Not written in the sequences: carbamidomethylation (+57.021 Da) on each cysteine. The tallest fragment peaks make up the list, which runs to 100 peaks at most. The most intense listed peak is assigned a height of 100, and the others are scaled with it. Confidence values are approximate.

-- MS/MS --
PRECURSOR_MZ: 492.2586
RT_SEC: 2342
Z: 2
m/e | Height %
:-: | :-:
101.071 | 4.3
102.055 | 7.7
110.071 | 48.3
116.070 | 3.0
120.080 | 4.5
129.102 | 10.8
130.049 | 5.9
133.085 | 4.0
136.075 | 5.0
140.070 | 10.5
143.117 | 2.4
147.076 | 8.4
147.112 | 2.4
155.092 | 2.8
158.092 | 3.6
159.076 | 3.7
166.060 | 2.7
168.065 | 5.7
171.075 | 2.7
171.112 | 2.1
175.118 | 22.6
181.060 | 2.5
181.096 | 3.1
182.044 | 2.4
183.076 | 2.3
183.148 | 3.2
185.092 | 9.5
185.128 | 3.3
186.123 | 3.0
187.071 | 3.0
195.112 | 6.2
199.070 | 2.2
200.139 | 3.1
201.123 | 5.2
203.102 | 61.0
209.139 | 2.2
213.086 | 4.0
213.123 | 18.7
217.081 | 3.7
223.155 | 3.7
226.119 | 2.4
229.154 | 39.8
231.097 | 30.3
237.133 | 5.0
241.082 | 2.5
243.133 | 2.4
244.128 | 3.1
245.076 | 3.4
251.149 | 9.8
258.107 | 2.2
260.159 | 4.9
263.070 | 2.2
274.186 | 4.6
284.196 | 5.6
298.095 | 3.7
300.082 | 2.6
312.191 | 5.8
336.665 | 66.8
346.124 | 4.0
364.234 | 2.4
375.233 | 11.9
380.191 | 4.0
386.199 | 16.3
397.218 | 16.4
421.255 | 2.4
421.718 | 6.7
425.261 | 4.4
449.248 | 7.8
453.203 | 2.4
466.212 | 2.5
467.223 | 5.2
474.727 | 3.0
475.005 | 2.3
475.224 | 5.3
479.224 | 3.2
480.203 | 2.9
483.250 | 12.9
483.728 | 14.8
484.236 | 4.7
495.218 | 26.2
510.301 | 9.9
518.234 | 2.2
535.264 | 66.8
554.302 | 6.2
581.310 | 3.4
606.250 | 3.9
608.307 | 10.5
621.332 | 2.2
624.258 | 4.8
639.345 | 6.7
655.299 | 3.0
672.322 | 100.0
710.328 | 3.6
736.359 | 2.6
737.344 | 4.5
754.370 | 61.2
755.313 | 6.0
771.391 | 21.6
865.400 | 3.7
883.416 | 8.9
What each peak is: {"175.12": "y1 +R", "274.19": "y2 +V", "375.23": "y3 +T", "535.26": "y4 +C", "672.32": "y5 +H", "336.67": "y5^2", "771.39": "y6 +V", "386.20": "y6^2", "421.72": "y7^2 +A", "213.12": "b2 +(+27.99)-IA", "312.19": "b3 +V", "449.25": "b4 +H", "710.33": "b6 +CT", "158.09": "y1-NH3", "518.23": "y4-NH3", "655.30": "y5-NH3", "754.37": "y6-NH3", "195.11": "b2-H2O", "185.13": "a2", "284.20": "a3", "421.26": "a4", "483.25": "p-H2O^2", "143.12": "int. AV-CO", "171.11": "int. AV", "201.12": "int. TV", "209.14": "int. VH-CO", "237.13": "int. VH", "298.10": "int. HC", "110.07": "imm H"}
Interpretation: (+27.99)-IAVHCTVR
Assignment confidence: high
Other possibilities: none in contention
Mods: formylation on the N-terminus
Molecular formula: C41H70N14O12S
Calculated mass: 982.5018 Da
Precursor error: +0.8 ppm
Backbone bonds with an ion: 7 of 7
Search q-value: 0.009
Protein: Large ribosomal subunit protein uL5 (RPL11, P62913)
Residues: 68-75
Protein's organism: Homo sapiens

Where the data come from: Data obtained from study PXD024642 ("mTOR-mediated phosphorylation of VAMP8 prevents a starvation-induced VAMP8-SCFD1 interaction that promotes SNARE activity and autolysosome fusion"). The biological source of the sample is Homo sapiens. The study asks how mTORC1 regulates autophagosome-lysosome fusion through phosphorylation of the SNARE protein VAMP8. Tandem affinity purification of tagged VAMP8 from a stable human cell line followed by LC-MS/MS was used to identify VAMP8 interactors, leading to SCFD1. Only one run is deposited. Digestion was done with trypsin. Fragmentation: HCD; instrument: LTQ Orbitrap.